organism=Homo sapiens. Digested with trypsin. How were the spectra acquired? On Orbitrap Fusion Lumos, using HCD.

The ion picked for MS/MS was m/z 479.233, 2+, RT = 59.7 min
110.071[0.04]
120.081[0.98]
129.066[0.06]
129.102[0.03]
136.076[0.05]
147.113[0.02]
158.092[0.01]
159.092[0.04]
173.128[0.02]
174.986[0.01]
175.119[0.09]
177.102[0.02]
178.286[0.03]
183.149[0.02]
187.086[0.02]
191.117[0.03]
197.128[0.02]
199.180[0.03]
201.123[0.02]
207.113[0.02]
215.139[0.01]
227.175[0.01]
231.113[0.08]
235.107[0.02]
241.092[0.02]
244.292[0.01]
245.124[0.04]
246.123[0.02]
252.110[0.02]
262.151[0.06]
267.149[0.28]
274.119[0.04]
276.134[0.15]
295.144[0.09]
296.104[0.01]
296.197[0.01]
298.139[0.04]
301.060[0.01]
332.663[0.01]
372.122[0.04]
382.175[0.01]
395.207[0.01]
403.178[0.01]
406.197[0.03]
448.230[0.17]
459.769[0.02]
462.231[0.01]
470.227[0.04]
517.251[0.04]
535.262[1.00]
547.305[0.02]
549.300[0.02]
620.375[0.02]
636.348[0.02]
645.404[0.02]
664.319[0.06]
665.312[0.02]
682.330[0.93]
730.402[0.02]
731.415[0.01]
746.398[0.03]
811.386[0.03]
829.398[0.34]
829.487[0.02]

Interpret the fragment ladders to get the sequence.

Neutral precursor mass: 956.451 Da, from m/z 479.233 at charge 2+.

In the y series, reading runs from the C-terminus and begins at water plus a proton (19.018):
y1 175.119: +156.101 = R
y2 262.151: +87.032 = S
y3 448.230: +186.079 = W
y4 535.262: +87.032 = S
y5 682.330: +147.068 = F
y6 829.398: +147.068 = F
Gap from the last y ion to MH+: 128.06 = tentatively Q, or A + G, order unknown

b-ion series, N-terminus onward, starting at 1.007 (a proton):
b? 129.066: +128.059 = tentatively Q, or A + G, order unknown
b? 276.134: +147.068 = F

The steps fix <128.059>FFSWSR, where a mass stands for residues that they leave open.

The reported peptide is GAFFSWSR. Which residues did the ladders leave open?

The gap of 128.059 is GA, calculated 128.059.
Whole peptide: calculated 956.450 Da, measured 956.451.

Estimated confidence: 0.99
Assigned peaks: 535.262 is y4, 120.081 is imm. F, 682.330 is y5, 829.398 is y6, 267.149 is internal FF-28, 448.230 is y3, 276.134 is b3, 175.119 is y1, 295.144 is internal FF, 664.319 is y5-18, 129.066 is b2, 262.151 is y2, 245.124 is y2-17, 517.251 is y4-18, 470.227 is precursor-18(2+), 159.092 is imm. W, 274.119 is internal SW, 406.197 is y6-18(2+), 811.386 is y6-18, 207.113 is internal FS-28, 235.107 is internal FS, 246.123 is internal SW-28, 158.092 is y1-17, 382.175 is internal FFS, 332.663 is y5-18(2+)